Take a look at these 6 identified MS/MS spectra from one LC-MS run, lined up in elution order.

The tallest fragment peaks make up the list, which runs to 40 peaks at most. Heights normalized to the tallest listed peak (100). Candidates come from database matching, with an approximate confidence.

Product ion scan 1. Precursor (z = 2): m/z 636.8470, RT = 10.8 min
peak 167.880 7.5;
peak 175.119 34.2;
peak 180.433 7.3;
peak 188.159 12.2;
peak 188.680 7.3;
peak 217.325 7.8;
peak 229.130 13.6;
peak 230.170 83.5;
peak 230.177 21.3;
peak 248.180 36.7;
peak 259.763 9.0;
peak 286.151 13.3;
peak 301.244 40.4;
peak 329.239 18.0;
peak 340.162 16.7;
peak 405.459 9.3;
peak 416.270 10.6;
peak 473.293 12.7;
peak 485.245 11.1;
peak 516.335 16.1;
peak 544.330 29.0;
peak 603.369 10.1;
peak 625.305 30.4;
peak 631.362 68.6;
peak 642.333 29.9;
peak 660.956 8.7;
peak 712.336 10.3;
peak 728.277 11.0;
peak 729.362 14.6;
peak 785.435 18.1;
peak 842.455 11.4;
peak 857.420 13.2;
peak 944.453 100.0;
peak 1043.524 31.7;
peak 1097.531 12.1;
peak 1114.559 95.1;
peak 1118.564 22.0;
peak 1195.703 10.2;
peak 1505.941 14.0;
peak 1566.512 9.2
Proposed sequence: [TMT6plex]-VSGASPGGQQR
Estimated probability: 0.99
Matched peaks:
peak 167.880 7.5 n/a;
peak 175.119 34.2 y1;
peak 180.433 7.3 n/a;
peak 188.159 12.2 n/a;
peak 188.680 7.3 n/a;
peak 217.325 7.8 n/a;
peak 229.130 13.6 n/a;
peak 230.170 83.5 whole tag;
peak 230.177 21.3 n/a;
peak 248.180 36.7 n/a;
peak 259.763 9.0 n/a;
peak 286.151 13.3 y2-NH3;
peak 301.244 40.4 a1;
peak 329.239 18.0 b1;
peak 340.162 16.7 int(PGGQ);
peak 405.459 9.3 n/a;
peak 416.270 10.6 b2;
peak 473.293 12.7 b3;
peak 485.245 11.1 n/a;
peak 516.335 16.1 a4;
peak 544.330 29.0 b4;
peak 603.369 10.1 a5;
peak 625.305 30.4 y6-NH3;
peak 631.362 68.6 b5;
peak 642.333 29.9 y6;
peak 660.956 8.7 n/a;
peak 712.336 10.3 y7-NH3;
peak 728.277 11.0 n/a;
peak 729.362 14.6 y7;
peak 785.435 18.1 b7;
peak 842.455 11.4 b8;
peak 857.420 13.2 y9;
peak 944.453 100.0 y10;
peak 1043.524 31.7 n/a;
peak 1097.531 12.1 n/a;
peak 1114.559 95.1 n/a;
peak 1118.564 22.0 n/a;
peak 1195.703 10.2 n/a;
peak 1505.941 14.0 n/a;
peak 1566.512 9.2 n/a

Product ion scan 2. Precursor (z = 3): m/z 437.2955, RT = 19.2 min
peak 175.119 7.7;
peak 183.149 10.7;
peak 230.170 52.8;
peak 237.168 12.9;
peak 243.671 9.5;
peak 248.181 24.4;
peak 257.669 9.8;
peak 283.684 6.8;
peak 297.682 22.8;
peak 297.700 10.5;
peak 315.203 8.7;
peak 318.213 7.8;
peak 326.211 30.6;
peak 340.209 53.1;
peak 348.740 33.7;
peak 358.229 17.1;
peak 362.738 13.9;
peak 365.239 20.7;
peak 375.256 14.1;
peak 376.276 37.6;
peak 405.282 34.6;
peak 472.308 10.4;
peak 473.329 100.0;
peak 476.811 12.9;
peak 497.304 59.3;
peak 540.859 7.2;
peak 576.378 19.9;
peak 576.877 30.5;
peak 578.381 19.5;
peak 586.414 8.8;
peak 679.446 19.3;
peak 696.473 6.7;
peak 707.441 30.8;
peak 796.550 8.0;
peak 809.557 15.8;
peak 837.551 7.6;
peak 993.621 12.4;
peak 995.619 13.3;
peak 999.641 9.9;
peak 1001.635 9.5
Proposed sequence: [TMT6plex]-QRPLLPK[TMT6plex]
Estimated probability: 0.99
Matched peaks:
peak 175.119 7.7 n/a;
peak 183.149 10.7 n/a;
peak 230.170 52.8 whole tag;
peak 237.168 12.9 y2++;
peak 243.671 9.5 n/a;
peak 248.181 24.4 n/a;
peak 257.669 9.8 b2++;
peak 283.684 6.8 n/a;
peak 297.682 22.8 b3-NH3++;
peak 297.700 10.5 n/a;
peak 315.203 8.7 n/a;
peak 318.213 7.8 n/a;
peak 326.211 30.6 n/a;
peak 340.209 53.1 n/a;
peak 348.740 33.7 n/a;
peak 358.229 17.1 b1;
peak 362.738 13.9 b4++;
peak 365.239 20.7 n/a;
peak 375.256 14.1 n/a;
peak 376.276 37.6 y1;
peak 405.282 34.6 n/a;
peak 472.308 10.4 n/a;
peak 473.329 100.0 y2;
peak 476.811 12.9 n/a;
peak 497.304 59.3 b2-NH3;
peak 540.859 7.2 n/a;
peak 576.378 19.9 n/a;
peak 576.877 30.5 n/a;
peak 578.381 19.5 n/a;
peak 586.414 8.8 y3;
peak 679.446 19.3 n/a;
peak 696.473 6.7 n/a;
peak 707.441 30.8 b4-NH3;
peak 796.550 8.0 y5;
peak 809.557 15.8 a5;
peak 837.551 7.6 b5;
peak 993.621 12.4 n/a;
peak 995.619 13.3 n/a;
peak 999.641 9.9 n/a;
peak 1001.635 9.5 n/a

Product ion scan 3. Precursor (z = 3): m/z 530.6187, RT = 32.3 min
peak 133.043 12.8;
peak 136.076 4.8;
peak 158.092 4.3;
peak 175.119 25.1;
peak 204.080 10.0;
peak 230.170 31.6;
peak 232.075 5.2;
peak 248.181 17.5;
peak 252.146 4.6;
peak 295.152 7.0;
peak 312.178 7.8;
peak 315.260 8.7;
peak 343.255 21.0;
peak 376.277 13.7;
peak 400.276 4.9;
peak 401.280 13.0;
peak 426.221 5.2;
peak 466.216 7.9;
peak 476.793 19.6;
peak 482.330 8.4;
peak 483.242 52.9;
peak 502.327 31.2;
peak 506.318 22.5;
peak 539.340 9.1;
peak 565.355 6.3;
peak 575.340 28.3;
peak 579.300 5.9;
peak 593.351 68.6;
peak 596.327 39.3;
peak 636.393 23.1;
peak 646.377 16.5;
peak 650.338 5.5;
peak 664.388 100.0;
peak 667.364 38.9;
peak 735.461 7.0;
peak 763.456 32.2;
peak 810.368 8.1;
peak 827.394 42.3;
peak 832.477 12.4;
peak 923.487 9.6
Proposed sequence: [TMT6plex]-LYSAVC[Carbamidomethyl]ALGNHR
Estimated probability: 0.99
Matched peaks:
peak 133.043 12.8 immonium C(cam);
peak 136.076 4.8 immonium Y;
peak 158.092 4.3 y1-NH3;
peak 175.119 25.1 y1;
peak 204.080 10.0 int(C[Carbamidomethyl]A-CO);
peak 230.170 31.6 whole tag;
peak 232.075 5.2 int(C[Carbamidomethyl]A);
peak 248.181 17.5 n/a;
peak 252.146 4.6 n/a;
peak 295.152 7.0 y2-NH3;
peak 312.178 7.8 y2;
peak 315.260 8.7 a1;
peak 343.255 21.0 b1;
peak 376.277 13.7 n/a;
peak 400.276 4.9 n/a;
peak 401.280 13.0 n/a;
peak 426.221 5.2 y3;
peak 466.216 7.9 y4-NH3;
peak 476.793 19.6 n/a;
peak 482.330 8.4 n/a;
peak 483.242 52.9 y4;
peak 502.327 31.2 n/a;
peak 506.318 22.5 b2;
peak 539.340 9.1 n/a;
peak 565.355 6.3 a3;
peak 575.340 28.3 b3-H2O;
peak 579.300 5.9 y5-NH3;
peak 593.351 68.6 b3;
peak 596.327 39.3 y5;
peak 636.393 23.1 a4;
peak 646.377 16.5 b4-H2O;
peak 650.338 5.5 y6-NH3;
peak 664.388 100.0 b4;
peak 667.364 38.9 y6;
peak 735.461 7.0 a5;
peak 763.456 32.2 b5;
peak 810.368 8.1 y7-NH3;
peak 827.394 42.3 y7;
peak 832.477 12.4 n/a;
peak 923.487 9.6 b6

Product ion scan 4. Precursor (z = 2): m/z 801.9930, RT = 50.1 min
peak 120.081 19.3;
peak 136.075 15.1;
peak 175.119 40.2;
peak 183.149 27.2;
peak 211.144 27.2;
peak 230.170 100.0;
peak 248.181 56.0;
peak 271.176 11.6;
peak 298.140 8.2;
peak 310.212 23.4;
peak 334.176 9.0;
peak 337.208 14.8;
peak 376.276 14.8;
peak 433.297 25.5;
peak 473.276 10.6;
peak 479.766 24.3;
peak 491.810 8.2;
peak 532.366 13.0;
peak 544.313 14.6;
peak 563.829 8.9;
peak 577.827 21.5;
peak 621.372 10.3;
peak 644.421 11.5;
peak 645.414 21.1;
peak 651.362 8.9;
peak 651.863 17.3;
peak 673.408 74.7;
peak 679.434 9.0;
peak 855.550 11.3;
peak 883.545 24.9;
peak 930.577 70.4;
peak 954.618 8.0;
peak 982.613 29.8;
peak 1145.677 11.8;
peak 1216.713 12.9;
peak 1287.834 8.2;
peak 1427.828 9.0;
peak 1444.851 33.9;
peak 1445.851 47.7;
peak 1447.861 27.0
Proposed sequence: [Acetyl]-SSVK[TMT6plex]PLVYAVIR
Estimated probability: 0.99
Matched peaks:
peak 120.081 19.3 n/a;
peak 136.075 15.1 immonium Y;
peak 175.119 40.2 y1;
peak 183.149 27.2 n/a;
peak 211.144 27.2 n/a;
peak 230.170 100.0 whole tag;
peak 248.181 56.0 n/a;
peak 271.176 11.6 y2-NH3;
peak 298.140 8.2 b3-H2O;
peak 310.212 23.4 int(PLV);
peak 334.176 9.0 int(VYA);
peak 337.208 14.8 n/a;
peak 376.276 14.8 n/a;
peak 433.297 25.5 n/a;
peak 473.276 10.6 int(PLVY);
peak 479.766 24.3 n/a;
peak 491.810 8.2 b7++;
peak 532.366 13.0 n/a;
peak 544.313 14.6 int(PLVYA);
peak 563.829 8.9 n/a;
peak 577.827 21.5 n/a;
peak 621.372 10.3 y5;
peak 644.421 11.5 y9++;
peak 645.414 21.1 a4;
peak 651.362 8.9 n/a;
peak 651.863 17.3 n/a;
peak 673.408 74.7 b4;
peak 679.434 9.0 n/a;
peak 855.550 11.3 a6;
peak 883.545 24.9 b6;
peak 930.577 70.4 y8;
peak 954.618 8.0 a7;
peak 982.613 29.8 b7;
peak 1145.677 11.8 b8;
peak 1216.713 12.9 b9;
peak 1287.834 8.2 y9;
peak 1427.828 9.0 n/a;
peak 1444.851 33.9 n/a;
peak 1445.851 47.7 n/a;
peak 1447.861 27.0 n/a

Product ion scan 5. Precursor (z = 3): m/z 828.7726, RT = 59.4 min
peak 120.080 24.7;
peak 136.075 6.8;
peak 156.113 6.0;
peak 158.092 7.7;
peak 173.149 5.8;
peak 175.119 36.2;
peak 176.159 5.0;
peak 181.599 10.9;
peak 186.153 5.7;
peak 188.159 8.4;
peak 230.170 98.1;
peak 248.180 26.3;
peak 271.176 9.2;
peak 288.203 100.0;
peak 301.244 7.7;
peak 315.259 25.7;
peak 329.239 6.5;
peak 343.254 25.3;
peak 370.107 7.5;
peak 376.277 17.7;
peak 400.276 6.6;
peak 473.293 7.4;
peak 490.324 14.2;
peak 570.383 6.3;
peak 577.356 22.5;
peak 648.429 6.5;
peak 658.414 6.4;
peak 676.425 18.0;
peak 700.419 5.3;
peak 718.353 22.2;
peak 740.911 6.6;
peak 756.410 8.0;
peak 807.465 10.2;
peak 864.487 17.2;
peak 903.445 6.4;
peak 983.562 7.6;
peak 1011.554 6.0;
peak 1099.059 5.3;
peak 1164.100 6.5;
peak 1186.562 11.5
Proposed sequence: [TMT6plex]-IFSVMGFPADK[TMT6plex]DWEDIR
Estimated probability: 0.99
Matched peaks:
peak 120.080 24.7 immonium F;
peak 136.075 6.8 n/a;
peak 156.113 6.0 n/a;
peak 158.092 7.7 y1-NH3;
peak 173.149 5.8 n/a;
peak 175.119 36.2 y1;
peak 176.159 5.0 n/a;
peak 181.599 10.9 n/a;
peak 186.153 5.7 n/a;
peak 188.159 8.4 n/a;
peak 230.170 98.1 whole tag;
peak 248.180 26.3 n/a;
peak 271.176 9.2 y2-NH3;
peak 288.203 100.0 y2;
peak 301.244 7.7 n/a;
peak 315.259 25.7 a1;
peak 329.239 6.5 n/a;
peak 343.254 25.3 b1;
peak 370.107 7.5 n/a;
peak 376.277 17.7 n/a;
peak 400.276 6.6 n/a;
peak 473.293 7.4 int(DK[TMT6plex]);
peak 490.324 14.2 b2;
peak 570.383 6.3 n/a;
peak 577.356 22.5 b3;
peak 648.429 6.5 a4;
peak 658.414 6.4 b4-H2O;
peak 676.425 18.0 b4;
peak 700.419 5.3 n/a;
peak 718.353 22.2 y5;
peak 740.911 6.6 n/a;
peak 756.410 8.0 int(PADK[TMT6plex]D);
peak 807.465 10.2 b5;
peak 864.487 17.2 b6;
peak 903.445 6.4 n/a;
peak 983.562 7.6 a7;
peak 1011.554 6.0 b7;
peak 1099.059 5.3 b15++;
peak 1164.100 6.5 n/a;
peak 1186.562 11.5 n/a

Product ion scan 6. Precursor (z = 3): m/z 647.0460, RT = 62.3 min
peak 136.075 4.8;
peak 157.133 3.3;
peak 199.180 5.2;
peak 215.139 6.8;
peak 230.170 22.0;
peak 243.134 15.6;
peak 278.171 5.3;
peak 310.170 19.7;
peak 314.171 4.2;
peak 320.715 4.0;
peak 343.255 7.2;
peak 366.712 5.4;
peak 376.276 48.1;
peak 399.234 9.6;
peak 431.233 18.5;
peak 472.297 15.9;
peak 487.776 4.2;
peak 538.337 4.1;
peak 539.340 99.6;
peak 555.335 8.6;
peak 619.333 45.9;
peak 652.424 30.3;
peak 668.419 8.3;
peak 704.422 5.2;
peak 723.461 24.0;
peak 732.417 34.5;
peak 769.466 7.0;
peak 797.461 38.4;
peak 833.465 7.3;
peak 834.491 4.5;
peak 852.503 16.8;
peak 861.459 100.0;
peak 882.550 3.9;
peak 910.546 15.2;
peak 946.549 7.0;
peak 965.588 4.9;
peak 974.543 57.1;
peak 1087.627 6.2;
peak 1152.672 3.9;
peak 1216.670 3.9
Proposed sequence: [TMT6plex]-LEM[Oxidation]LEIIEAIYK[TMT6plex]
Estimated probability: 0.99
Matched peaks:
peak 136.075 4.8 immonium Y;
peak 157.133 3.3 n/a;
peak 199.180 5.2 n/a;
peak 215.139 6.8 int(LE-CO);
peak 230.170 22.0 whole tag;
peak 243.134 15.6 int(LE);
peak 278.171 5.3 n/a;
peak 310.170 19.7 n/a;
peak 314.171 4.2 int(IEA);
peak 320.715 4.0 n/a;
peak 343.255 7.2 b1;
peak 366.712 5.4 n/a;
peak 376.276 48.1 y1;
peak 399.234 9.6 n/a;
peak 431.233 18.5 n/a;
peak 472.297 15.9 b2;
peak 487.776 4.2 n/a;
peak 538.337 4.1 n/a;
peak 539.340 99.6 y2;
peak 555.335 8.6 b3-CH4SO;
peak 619.333 45.9 b3;
peak 652.424 30.3 y3;
peak 668.419 8.3 b4-CH4SO;
peak 704.422 5.2 a4;
peak 723.461 24.0 y4;
peak 732.417 34.5 b4;
peak 769.466 7.0 n/a;
peak 797.461 38.4 b5-CH4SO;
peak 833.465 7.3 a5;
peak 834.491 4.5 y5-H2O;
peak 852.503 16.8 y5;
peak 861.459 100.0 b5;
peak 882.550 3.9 n/a;
peak 910.546 15.2 b6-CH4SO;
peak 946.549 7.0 a6;
peak 965.588 4.9 y6;
peak 974.543 57.1 b6;
peak 1087.627 6.2 b7;
peak 1152.672 3.9 b8-CH4SO;
peak 1216.670 3.9 b8

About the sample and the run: Biological source: Rattus norvegicus. Conditions of this sample: material: whole brain. Protease: trypsin. The fragmentation method was HCD, and the measurements were made on Orbitrap Fusion.